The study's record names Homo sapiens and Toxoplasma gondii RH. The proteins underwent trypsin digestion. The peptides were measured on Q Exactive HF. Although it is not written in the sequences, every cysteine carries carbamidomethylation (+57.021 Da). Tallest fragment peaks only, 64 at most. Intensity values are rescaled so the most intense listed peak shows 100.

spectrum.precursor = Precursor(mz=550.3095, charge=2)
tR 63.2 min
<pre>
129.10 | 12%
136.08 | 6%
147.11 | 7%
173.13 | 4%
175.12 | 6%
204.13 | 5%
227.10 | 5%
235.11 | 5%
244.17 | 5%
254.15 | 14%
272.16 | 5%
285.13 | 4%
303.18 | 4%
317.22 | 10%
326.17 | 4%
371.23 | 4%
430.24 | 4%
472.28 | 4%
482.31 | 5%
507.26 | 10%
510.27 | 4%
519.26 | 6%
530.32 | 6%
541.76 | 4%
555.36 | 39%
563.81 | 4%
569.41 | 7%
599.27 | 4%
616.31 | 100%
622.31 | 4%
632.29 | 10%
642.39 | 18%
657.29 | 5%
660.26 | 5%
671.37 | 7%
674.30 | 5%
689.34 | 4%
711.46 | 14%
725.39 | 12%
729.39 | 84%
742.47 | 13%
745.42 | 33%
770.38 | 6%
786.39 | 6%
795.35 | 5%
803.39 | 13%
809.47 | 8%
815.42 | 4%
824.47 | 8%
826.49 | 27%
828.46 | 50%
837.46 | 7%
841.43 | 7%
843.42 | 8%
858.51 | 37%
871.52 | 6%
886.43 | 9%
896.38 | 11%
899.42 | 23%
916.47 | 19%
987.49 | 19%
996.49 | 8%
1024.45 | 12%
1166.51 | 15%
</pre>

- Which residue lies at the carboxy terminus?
  That is arginine (R).

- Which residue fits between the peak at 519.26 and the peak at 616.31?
  The match is proline (P): gap 97.05, residue mass 97.05.

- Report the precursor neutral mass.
  The value is 1098.604 Da, the product of (m/z − 1.00728) and 2.

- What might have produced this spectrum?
  GTLVLPSEGAR
How sure: confident, 99%

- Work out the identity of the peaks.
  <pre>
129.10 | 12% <unknown>
136.08 | 6% <unknown>
147.11 | 7% <unknown>
173.13 | 4% <unknown>
175.12 | 6% <y_1>
204.13 | 5% <unknown>
227.10 | 5% <unknown>
235.11 | 5% <unknown>
244.17 | 5% <a_3>
254.15 | 14% <b_3-H2O>
272.16 | 5% <b_3>
285.13 | 4% <unknown>
303.18 | 4% <y_3>
317.22 | 10% <unknown>
326.17 | 4% <unknown>
371.23 | 4% <b_4>
430.24 | 4% <unknown>
472.28 | 4% <unknown>
482.31 | 5% <unknown>
507.26 | 10% <unknown>
510.27 | 4% <unknown>
519.26 | 6% <y_5>
530.32 | 6% <unknown>
541.76 | 4% <unknown>
555.36 | 39% <unknown>
563.81 | 4% <unknown>
569.41 | 7% <unknown>
599.27 | 4% <unknown>
616.31 | 100% <y_6>
622.31 | 4% <unknown>
632.29 | 10% <unknown>
642.39 | 18% <unknown>
657.29 | 5% <unknown>
660.26 | 5% <unknown>
671.37 | 7% <unknown>
674.30 | 5% <unknown>
689.34 | 4% <unknown>
711.46 | 14% <unknown>
725.39 | 12% <unknown>
729.39 | 84% <y_7>
742.47 | 13% <unknown>
745.42 | 33% <unknown>
770.38 | 6% <unknown>
786.39 | 6% <unknown>
795.35 | 5% <unknown>
803.39 | 13% <unknown>
809.47 | 8% <unknown>
815.42 | 4% <unknown>
824.47 | 8% <unknown>
826.49 | 27% <unknown>
828.46 | 50% <y_8>
837.46 | 7% <unknown>
841.43 | 7% <unknown>
843.42 | 8% <unknown>
858.51 | 37% <unknown>
871.52 | 6% <unknown>
886.43 | 9% <unknown>
896.38 | 11% <unknown>
899.42 | 23% <unknown>
916.47 | 19% <unknown>
987.49 | 19% <unknown>
996.49 | 8% <unknown>
1024.45 | 12% <unknown>
1166.51 | 15% <unknown>
</pre>

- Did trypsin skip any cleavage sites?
  No missed cleavages.

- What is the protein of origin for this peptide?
  Putative vacuolar proton translocating ATPase subunit (BN1205_084120, A0A125YIQ1, Toxoplasma gondii), residues 12 to 22.